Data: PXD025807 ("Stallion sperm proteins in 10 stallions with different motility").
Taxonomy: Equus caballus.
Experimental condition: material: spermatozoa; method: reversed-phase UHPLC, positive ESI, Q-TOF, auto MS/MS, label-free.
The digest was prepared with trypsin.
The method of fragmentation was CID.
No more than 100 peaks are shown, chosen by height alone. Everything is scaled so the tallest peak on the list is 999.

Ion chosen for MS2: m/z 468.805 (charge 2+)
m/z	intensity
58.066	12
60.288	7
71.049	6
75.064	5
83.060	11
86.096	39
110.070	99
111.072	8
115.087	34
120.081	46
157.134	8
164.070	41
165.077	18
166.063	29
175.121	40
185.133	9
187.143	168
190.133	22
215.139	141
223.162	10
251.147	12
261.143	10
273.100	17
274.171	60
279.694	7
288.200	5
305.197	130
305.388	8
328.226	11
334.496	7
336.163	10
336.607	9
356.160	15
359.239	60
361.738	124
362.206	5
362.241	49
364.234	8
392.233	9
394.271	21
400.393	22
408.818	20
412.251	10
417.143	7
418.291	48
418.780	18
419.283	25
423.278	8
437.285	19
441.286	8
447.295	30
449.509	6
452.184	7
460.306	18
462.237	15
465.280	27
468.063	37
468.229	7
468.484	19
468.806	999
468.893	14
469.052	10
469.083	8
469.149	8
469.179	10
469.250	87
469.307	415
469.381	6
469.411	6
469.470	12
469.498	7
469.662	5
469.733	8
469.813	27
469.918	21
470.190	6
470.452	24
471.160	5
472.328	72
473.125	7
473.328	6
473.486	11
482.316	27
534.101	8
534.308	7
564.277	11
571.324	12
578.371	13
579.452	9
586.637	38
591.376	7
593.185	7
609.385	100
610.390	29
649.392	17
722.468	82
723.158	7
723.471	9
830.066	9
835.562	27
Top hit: TLLHLALR - 99%
Cleavages seen: 7 of 7; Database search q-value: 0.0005; Protein match: IQ motif containing F5 (IQCF5, F6PJS5); Position in protein: 68-75; Taxon: Equus caballus
Ions assigned:
468.806: precursor++
187.143: a2
215.139: b2
305.197: y5++
361.738: y6++
609.385: y5
110.070: immonium H
722.468: y6
472.328: y4
359.239: y3
362.241: y6++ isotope
175.121: y1
86.096: immonium L/I
610.390: y5 isotope
835.562: y7
465.280: b4
437.285: a4
649.392: b6
578.371: b5
328.226: b3
723.471: y6 isotope
364.234: internal LLH
111.072: immonium H isotope
473.328: y4 isotope
288.200: y2